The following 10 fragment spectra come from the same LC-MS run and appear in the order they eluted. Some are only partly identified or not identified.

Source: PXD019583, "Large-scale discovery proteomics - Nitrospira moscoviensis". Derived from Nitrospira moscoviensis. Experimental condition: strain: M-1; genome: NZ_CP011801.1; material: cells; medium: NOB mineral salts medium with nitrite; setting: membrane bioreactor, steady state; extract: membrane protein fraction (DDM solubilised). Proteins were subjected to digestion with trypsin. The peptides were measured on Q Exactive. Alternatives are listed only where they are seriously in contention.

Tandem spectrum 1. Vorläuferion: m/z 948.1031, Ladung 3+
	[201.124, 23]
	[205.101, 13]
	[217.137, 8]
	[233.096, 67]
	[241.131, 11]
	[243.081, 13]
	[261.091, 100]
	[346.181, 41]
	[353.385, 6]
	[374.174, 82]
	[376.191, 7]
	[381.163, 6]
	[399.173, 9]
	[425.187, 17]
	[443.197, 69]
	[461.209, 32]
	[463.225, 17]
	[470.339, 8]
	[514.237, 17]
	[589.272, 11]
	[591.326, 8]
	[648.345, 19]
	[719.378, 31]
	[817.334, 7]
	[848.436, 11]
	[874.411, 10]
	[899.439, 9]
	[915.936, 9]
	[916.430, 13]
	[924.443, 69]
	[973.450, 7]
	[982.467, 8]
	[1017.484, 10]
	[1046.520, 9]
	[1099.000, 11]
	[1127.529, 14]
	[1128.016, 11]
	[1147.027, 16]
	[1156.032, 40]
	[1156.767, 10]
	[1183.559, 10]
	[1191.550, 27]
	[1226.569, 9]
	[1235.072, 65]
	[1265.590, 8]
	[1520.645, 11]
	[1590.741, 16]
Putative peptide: [+27.9949]-TMISAGGYADTRPVESNDTEAGKSSNR, probability 90%
PTMs: formylation on the N-terminus | Calculated monoisotopic mass: 2841.2835 Da | Precursor error: +1.4 ppm | Share of listed intensity explained: 84% | Protein match: OmpA-like domain-containing protein (NITMOv2_2507, A0A0K2GD97) | Position in protein: 468-494
Peaks accounted for:
m/z 261.091: b_2
m/z 374.174: b_3
m/z 443.197: b_4-H2O
m/z 924.443: y_17++
m/z 233.096: a_2
m/z 1235.072: y_24++
m/z 346.181: a_3
m/z 1156.032: y_22++
m/z 461.209: b_4
m/z 719.378: y_7
m/z 1191.550: y_23++
m/z 201.124: IS internal
m/z 648.345: y_6
m/z 514.237: b_5-H2O
m/z 463.225: y_4
m/z 1147.027: y_22-H2O++
m/z 1590.741: y_15
m/z 1127.529: y_21++
m/z 243.081: b_2-H2O
m/z 916.430: y_17-NH3++ isotope
m/z 589.272: b_6
m/z 1099.000: y_20++
m/z 848.436: y_8
m/z 1017.484: y_19++
m/z 915.936: y_17-NH3++
m/z 1226.569: y_24-NH3++
m/z 1265.590: y_12
m/z 591.326: y_5
m/z 376.191: y_3
m/z 973.450: y_18-NH3++

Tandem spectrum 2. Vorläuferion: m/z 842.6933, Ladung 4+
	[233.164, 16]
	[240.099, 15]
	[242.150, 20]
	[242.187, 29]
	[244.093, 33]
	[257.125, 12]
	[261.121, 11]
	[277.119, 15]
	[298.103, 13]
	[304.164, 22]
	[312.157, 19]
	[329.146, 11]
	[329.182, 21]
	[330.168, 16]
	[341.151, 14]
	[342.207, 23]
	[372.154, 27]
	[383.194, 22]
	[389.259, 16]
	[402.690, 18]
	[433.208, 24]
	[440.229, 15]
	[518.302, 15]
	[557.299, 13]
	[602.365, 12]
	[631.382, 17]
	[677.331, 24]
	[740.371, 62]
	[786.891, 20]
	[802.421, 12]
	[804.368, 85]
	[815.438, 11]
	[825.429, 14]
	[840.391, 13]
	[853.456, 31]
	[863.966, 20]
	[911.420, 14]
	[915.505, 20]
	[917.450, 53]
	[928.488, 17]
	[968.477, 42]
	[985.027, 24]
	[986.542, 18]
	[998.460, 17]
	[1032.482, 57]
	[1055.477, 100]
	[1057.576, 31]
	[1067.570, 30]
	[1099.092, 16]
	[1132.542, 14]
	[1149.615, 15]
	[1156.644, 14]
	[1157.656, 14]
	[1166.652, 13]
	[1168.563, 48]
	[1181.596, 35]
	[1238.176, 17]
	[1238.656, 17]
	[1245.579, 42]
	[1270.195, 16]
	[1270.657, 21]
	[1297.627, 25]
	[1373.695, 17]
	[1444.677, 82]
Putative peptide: IIDQQTEPWGVKVTAVEVKNVDLPQEM[+15.9949]QR at M+1, probability 85%
PTMs: oxidation on M27 | Calculated monoisotopic mass: 3365.7289 Da | Share of listed intensity explained: 39% | Protein match: Protein QmcA (NITMOv2_0375, A0A0K2G754) | Position in protein: 145-173
Peaks accounted for:
m/z 804.368: y_6
m/z 740.371: y_6-CH4SO
m/z 1032.482: y_8
m/z 917.450: y_7
m/z 1168.563: b_10
m/z 968.477: y_8-CH4SO
m/z 1245.579: y_10
m/z 1181.596: y_10-CH4SO
m/z 853.456: y_7-CH4SO
m/z 372.154: DQQ internal
m/z 342.207: b_3
m/z 402.690: y_6++
m/z 1238.176: y_22-CH4SO++
m/z 1373.695: y_11
m/z 1270.195: y_22++
m/z 440.229: PWGV internal
m/z 825.429: b_15-NH3++
m/z 329.146: NVD internal

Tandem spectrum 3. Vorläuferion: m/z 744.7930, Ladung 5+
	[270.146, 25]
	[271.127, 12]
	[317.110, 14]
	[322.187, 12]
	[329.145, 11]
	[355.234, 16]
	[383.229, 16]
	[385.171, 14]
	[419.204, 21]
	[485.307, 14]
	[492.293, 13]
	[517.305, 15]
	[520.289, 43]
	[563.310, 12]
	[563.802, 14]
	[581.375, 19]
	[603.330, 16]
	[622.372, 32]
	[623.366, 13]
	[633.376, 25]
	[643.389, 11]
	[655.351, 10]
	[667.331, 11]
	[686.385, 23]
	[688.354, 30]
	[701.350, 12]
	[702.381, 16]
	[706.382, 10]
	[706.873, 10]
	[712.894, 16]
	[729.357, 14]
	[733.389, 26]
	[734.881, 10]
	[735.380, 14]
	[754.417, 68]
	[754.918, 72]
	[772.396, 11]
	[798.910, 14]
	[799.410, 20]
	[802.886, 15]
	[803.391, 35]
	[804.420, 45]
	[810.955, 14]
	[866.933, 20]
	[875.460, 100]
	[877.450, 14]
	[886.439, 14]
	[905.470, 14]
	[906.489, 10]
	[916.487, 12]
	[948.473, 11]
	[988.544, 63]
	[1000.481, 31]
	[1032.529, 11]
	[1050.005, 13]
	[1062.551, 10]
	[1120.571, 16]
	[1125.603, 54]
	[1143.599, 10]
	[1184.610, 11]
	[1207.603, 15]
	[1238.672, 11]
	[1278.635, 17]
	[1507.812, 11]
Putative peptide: GSKLVHPNDHVNLGQSSNDVIPTAIHIAASETIQR at M+1, probability 95%
PTMs: none | Calculated monoisotopic mass: 3717.9187 Da | Share of listed intensity explained: 63% | Protein match: Fumarate hydratase class II (fumC, A0A0K2GC26) | Position in protein: 138-172
Peaks accounted for:
m/z 875.460: y_8
m/z 754.918: y_14++ isotope
m/z 754.417: y_14++
m/z 988.544: y_9
m/z 1125.603: y_10
m/z 804.420: y_7
m/z 520.289: PTAIH internal
m/z 622.372: b_6
m/z 1000.481: b_19++
m/z 733.389: y_6
m/z 270.146: PTA internal
m/z 799.410: b_15++ isotope
m/z 383.229: IPTA internal
m/z 702.381: b_7-NH3
m/z 517.305: y_4
m/z 810.955: y_15++
m/z 877.450: b_17-NH3++
m/z 485.307: b_5
m/z 735.380: b_14++ isotope
m/z 798.910: b_15++
m/z 317.110: SND internal
m/z 1050.005: b_20++
m/z 322.187: AIH internal
m/z 563.310: y_10++
m/z 1238.672: y_11
m/z 667.331: b_19+++
m/z 329.145: NDV internal
m/z 948.473: b_9
m/z 1507.812: y_14
m/z 1184.610: b_11
m/z 734.881: b_14++
m/z 706.382: b_13++

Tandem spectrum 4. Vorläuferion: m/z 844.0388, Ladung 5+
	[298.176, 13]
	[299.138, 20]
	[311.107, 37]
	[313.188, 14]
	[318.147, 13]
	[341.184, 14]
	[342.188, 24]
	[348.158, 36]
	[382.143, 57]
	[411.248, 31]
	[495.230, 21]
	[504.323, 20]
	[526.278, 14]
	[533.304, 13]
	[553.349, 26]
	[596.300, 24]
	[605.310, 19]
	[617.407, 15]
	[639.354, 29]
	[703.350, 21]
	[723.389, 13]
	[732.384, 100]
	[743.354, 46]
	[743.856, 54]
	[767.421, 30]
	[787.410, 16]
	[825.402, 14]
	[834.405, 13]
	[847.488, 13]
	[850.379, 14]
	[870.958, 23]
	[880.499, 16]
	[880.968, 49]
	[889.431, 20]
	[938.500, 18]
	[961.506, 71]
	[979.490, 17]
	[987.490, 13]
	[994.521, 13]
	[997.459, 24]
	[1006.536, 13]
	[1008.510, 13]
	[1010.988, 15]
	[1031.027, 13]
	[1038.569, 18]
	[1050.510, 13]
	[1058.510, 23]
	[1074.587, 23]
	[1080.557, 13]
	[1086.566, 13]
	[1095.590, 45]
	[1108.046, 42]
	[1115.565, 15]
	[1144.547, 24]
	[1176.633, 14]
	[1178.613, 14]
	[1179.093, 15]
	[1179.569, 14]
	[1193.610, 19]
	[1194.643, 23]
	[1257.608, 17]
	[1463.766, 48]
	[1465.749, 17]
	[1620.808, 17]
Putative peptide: M[+15.9949]YAIIETGGKQYRVEN[+0.9840]GSTIQVPSLPGDVGGTIQLDHVR, probability 80% or M[+15.9949]YAIIETGGKQYRVENGSTIQVPSLPGDVGGTIQLDHVR at M+1, probability 5%
Deamidation and a 13C precursor both add about 1 Da.
Protein match: Large ribosomal subunit protein bL21 (rplU, A0A0K2G982) | Position in protein: 1-39
Peaks accounted for for the leading candidate:
m/z 732.384: y_14++
m/z 382.143: b_3
m/z 880.968: y_17++
m/z 1463.766: y_14
m/z 1095.590: y_10
m/z 311.107: b_2
m/z 411.248: y_3
m/z 767.421: y_6
m/z 639.354: y_5
m/z 596.300: b_11-NH3++
m/z 1194.643: y_11
m/z 1058.510: b_19++
m/z 495.230: b_4
m/z 1038.569: y_9
m/z 880.499: y_7
m/z 1179.093: b_21++
m/z 526.278: y_4
m/z 1176.633: y_11-H2O
m/z 318.147: b_3-CH4SO
m/z 994.521: y_19++
m/z 1080.557: b_10
m/z 723.389: y_14-H2O++
m/z 298.176: PSL internal

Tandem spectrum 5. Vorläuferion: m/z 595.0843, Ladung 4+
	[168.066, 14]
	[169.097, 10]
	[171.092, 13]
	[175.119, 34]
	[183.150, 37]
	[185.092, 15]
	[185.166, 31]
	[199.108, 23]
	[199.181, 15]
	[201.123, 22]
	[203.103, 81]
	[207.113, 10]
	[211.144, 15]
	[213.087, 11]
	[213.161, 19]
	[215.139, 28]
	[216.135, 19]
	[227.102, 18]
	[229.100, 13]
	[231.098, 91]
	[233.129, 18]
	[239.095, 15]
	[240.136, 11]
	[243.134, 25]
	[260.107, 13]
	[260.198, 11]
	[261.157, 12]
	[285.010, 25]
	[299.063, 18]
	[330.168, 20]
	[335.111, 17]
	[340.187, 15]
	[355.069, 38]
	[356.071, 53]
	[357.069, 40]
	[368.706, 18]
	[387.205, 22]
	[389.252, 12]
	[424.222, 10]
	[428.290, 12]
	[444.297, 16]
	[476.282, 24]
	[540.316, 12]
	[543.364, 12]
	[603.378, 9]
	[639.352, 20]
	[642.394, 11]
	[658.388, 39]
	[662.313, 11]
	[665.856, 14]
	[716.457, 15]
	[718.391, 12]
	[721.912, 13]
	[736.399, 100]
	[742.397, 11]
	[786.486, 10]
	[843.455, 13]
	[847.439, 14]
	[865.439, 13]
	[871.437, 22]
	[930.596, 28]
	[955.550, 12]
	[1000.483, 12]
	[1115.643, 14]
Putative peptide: TEVLETGIKVVDLLEPYSKGGK at M+2, probability 90%
PTMs: none | Calculated monoisotopic mass: 2374.2995 Da | Share of listed intensity explained: 34% | Protein match: ATP synthase subunit beta (atpD, A0A0K2G7Z8) | Position in protein: 132-153
Peaks accounted for:
m/z 736.399: y_7
m/z 231.098: b_2
m/z 203.103: a_2
m/z 476.282: y_5
m/z 639.352: y_6
m/z 330.168: b_3
m/z 368.706: y_7++
m/z 340.187: LEP internal
m/z 847.439: y_8-H2O
m/z 865.439: y_8
m/z 843.455: b_8
m/z 389.252: y_4
m/z 718.391: y_7-H2O
m/z 261.157: y_3
m/z 213.087: b_2-H2O
m/z 424.222: y_8-H2O++

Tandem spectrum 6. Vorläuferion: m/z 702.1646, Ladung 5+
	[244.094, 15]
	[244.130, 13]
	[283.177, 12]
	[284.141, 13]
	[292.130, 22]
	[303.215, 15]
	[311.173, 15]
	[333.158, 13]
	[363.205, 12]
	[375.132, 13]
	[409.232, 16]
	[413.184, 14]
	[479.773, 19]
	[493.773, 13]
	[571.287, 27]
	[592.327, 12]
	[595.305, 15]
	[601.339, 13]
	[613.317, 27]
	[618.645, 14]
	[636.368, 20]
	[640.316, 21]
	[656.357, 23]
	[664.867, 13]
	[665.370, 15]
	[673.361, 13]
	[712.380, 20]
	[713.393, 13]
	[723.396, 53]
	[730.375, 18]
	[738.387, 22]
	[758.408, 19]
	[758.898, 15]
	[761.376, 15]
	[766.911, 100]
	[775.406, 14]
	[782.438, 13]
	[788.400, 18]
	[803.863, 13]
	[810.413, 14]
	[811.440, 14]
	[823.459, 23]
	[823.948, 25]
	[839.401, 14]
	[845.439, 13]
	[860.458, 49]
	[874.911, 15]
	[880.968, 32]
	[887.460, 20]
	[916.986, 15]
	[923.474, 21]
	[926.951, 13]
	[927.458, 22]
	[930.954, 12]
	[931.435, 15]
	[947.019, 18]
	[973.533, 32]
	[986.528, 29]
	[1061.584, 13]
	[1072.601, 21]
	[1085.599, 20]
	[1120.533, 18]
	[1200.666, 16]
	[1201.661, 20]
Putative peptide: FGDKPKDVVVMAGDGGTADIGFQQVLHSWFRK at M+1, probability 99%
PTMs: none | Calculated monoisotopic mass: 3504.7612 Da | Share of listed intensity explained: 56% | Protein match: 2-oxoacid:ferredoxin oxidoreductase, beta subunit (forB, A0A0K2G8D4) | Position in protein: 116-147
Peaks accounted for:
m/z 766.911: y_12++
m/z 723.396: y_5
m/z 860.458: y_6
m/z 880.968: y_14++
m/z 973.533: y_7
m/z 986.528: b_9
m/z 656.357: y_10-NH3++
m/z 823.459: y_13++
m/z 292.130: a_3
m/z 738.387: y_11++
m/z 1072.601: y_8
m/z 1085.599: b_10
m/z 887.460: b_8
m/z 1201.661: y_9 isotope
m/z 636.368: y_4
m/z 758.408: y_12-NH3++
m/z 788.400: b_7
m/z 730.375: b_14++
m/z 1200.666: y_9
m/z 665.370: y_10++ isotope
m/z 244.094: AGD internal
m/z 303.215: y_2
m/z 333.158: GFQ internal
m/z 664.867: y_10++
m/z 673.361: b_6
m/z 375.132: MAGD internal
m/z 493.773: b_9++
m/z 244.130: DK internal
m/z 930.954: b_19++
m/z 592.327: y_9-NH3++

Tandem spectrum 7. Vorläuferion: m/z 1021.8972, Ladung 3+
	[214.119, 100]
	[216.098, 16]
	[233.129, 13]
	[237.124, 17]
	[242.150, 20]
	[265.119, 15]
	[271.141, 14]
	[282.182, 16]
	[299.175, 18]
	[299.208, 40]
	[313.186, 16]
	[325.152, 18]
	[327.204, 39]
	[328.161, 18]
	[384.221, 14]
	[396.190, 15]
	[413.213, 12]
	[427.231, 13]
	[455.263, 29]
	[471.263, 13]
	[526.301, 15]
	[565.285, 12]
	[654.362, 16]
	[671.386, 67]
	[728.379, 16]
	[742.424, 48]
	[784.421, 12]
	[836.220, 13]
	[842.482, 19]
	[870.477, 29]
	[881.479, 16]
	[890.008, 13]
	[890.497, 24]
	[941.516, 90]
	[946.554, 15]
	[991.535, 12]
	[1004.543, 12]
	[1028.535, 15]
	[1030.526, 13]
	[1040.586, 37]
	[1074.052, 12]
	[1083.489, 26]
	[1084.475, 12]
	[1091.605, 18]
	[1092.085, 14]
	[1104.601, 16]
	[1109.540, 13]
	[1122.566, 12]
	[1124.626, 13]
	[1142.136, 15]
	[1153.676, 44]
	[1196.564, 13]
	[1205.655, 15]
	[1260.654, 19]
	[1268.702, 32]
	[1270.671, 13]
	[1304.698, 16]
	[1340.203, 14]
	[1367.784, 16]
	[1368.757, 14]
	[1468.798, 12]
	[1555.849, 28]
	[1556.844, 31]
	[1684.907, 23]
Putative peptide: AAALQAQQVAQEAVKSTVDLVAQAPVGKDR at M+1, probability 98%
PTMs: none | Calculated monoisotopic mass: 3061.6520 Da | Share of listed intensity explained: 64% | Protein match: DUF4398 domain-containing protein (NITMOv2_0279, A0A0K2G6Y9) | Position in protein: 109-138
Peaks accounted for:
m/z 214.119: b_3
m/z 941.516: y_9
m/z 671.386: y_6
m/z 742.424: y_7
m/z 1153.676: y_11
m/z 299.208: a_4
m/z 327.204: b_4
m/z 1040.586: y_10
m/z 1268.702: y_12
m/z 1556.844: y_15 isotope
m/z 870.477: y_8
m/z 455.263: b_5
m/z 1555.849: y_15
m/z 242.150: LQ internal
m/z 1260.654: y_24-NH3++
m/z 842.482: y_16++
m/z 299.175: QVA internal
m/z 328.161: QAQ internal
m/z 1091.605: y_21++
m/z 1367.784: y_13
m/z 1304.698: y_25++
m/z 313.186: ALQ internal
m/z 654.362: b_7
m/z 881.479: b_9
m/z 526.301: b_6
m/z 1368.757: y_26++
m/z 271.141: AQA internal
m/z 427.231: y_8-NH3++
m/z 471.263: y_9++
m/z 1468.798: y_14

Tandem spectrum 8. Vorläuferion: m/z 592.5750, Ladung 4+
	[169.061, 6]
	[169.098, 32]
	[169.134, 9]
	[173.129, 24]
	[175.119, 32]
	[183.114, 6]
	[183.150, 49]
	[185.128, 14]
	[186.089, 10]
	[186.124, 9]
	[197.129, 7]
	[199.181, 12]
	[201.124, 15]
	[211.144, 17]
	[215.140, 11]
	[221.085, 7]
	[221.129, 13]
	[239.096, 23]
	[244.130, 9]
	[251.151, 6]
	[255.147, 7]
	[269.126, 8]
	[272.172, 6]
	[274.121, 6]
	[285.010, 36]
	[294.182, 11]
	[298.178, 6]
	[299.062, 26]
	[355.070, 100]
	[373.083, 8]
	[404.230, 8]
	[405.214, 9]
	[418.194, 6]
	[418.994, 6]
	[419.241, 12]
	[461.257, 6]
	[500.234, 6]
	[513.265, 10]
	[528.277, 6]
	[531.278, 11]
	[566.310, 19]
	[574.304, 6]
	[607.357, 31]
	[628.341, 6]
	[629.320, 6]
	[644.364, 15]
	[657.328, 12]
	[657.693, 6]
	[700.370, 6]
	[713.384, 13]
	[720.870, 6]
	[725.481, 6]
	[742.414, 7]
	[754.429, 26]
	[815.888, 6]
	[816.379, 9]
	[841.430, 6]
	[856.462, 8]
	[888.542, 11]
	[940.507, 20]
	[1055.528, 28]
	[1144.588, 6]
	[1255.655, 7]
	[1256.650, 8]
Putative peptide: APISSDKLIGQTVDWFGKQFK at M+2, probability 90%
PTMs: none | Calculated monoisotopic mass: 2364.2478 Da | Share of listed intensity explained: 25% | Protein match: Plastocyanin-like domain-containing protein (NITMOv2_3660, A0A0K2GHG0) | Position in protein: 561-581
Peaks accounted for:
m/z 169.098: b_2
m/z 607.357: y_5
m/z 1055.528: y_8
m/z 754.429: y_6
m/z 940.507: y_7
m/z 713.384: b_14++
m/z 294.182: y_2
m/z 405.214: y_3-NH3
m/z 1256.650: y_10 isotope
m/z 404.230: y_3-H2O
m/z 1255.655: y_10
m/z 720.870: y_12++
m/z 528.277: y_8++
m/z 418.194: SSDK internal
m/z 500.234: PISSD internal
m/z 298.178: PIS internal

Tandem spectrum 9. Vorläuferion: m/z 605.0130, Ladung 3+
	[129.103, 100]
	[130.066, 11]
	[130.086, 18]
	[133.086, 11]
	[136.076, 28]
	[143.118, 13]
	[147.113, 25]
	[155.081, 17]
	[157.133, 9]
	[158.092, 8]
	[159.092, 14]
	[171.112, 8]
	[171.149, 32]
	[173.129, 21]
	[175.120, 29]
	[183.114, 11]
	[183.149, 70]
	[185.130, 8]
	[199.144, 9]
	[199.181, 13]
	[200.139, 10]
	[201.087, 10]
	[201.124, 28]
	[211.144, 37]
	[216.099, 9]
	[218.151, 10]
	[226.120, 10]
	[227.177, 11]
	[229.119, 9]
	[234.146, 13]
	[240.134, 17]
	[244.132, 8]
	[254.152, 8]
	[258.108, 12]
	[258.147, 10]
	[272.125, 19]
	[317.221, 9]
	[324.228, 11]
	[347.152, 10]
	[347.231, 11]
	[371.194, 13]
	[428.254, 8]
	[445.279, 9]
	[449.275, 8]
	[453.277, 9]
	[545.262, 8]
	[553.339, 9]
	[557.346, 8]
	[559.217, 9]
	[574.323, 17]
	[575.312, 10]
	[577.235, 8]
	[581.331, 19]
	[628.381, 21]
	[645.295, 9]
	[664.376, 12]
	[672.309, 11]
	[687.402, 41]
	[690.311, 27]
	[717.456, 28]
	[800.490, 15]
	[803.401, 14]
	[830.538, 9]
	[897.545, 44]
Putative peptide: [+27.9949]-ISSMKDLLPILEQVAK, probability 75% or ISSMK[+27.9949]DLLPILEQVAK, probability 5%
The peaks do not settle the modification site.
Peaks accounted for for the leading candidate:
m/z 129.103: y_1-H2O
m/z 897.545: y_8
m/z 687.402: y_6
m/z 201.124: a_2
m/z 690.311: b_6
m/z 147.113: y_1
m/z 581.331: PILEQ internal
m/z 130.086: y_1-NH3
m/z 574.323: y_5
m/z 800.490: y_7
m/z 803.401: b_7
m/z 371.194: LEQ internal
m/z 324.228: LLP internal
m/z 672.309: b_6-H2O
m/z 218.151: y_2
m/z 200.139: y_2-H2O
m/z 317.221: y_3
m/z 445.279: y_4
m/z 229.119: b_2
m/z 449.275: y_8++
m/z 428.254: y_4-NH3

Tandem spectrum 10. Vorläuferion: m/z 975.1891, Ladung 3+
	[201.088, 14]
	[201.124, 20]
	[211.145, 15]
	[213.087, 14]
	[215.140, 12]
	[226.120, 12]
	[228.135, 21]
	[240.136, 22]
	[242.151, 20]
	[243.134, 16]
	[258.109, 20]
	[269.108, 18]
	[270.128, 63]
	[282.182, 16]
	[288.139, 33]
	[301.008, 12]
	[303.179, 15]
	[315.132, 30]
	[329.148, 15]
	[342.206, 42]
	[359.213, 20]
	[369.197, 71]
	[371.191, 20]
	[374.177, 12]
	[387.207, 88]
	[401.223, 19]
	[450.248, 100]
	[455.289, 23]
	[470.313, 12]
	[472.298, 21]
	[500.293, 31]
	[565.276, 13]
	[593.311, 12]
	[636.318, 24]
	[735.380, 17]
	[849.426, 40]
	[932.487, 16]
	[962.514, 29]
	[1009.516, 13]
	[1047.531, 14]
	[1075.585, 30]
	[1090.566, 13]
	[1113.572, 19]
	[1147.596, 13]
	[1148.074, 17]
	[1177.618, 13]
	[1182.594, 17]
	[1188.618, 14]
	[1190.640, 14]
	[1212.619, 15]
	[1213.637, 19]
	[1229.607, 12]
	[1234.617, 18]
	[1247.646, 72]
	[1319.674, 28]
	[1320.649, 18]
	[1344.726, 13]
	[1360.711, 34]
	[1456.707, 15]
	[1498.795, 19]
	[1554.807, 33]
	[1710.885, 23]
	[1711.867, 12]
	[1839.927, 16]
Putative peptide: MK[+27.9949]VILQETLEGVGHLGDLINVADGFAR, probability 55% or [+27.9949]-MKVILQETLEGVGHLGDLINVADGFAR, probability 35%
The peaks do not settle the modification site.
Protein match: Large ribosomal subunit protein bL9 (rplI, A0A0K2G6G8) | Position in protein: 1-27
Peaks accounted for for the leading candidate:
m/z 450.248: y_4
m/z 387.207: b_3
m/z 1247.646: y_12
m/z 369.197: b_3-H2O
m/z 270.128: b_2-H2O
m/z 342.206: DLI internal
m/z 849.426: y_8
m/z 1360.711: y_13
m/z 1554.807: y_15
m/z 288.139: b_2
m/z 500.293: b_4
m/z 1075.585: y_10
m/z 962.514: y_9
m/z 636.318: y_6
m/z 1710.885: y_17
m/z 472.298: a_4
m/z 228.135: IN internal
m/z 242.151: LQ internal
m/z 258.109: QE internal
m/z 359.213: a_3
m/z 371.191: LQE internal
m/z 1213.637: b_10
m/z 735.380: y_7
m/z 243.134: LE internal
m/z 1839.927: y_18
m/z 1212.619: y_23++
m/z 565.276: y_5
m/z 1147.596: y_22-NH3++
m/z 1229.607: y_12-H2O
m/z 215.140: TL internal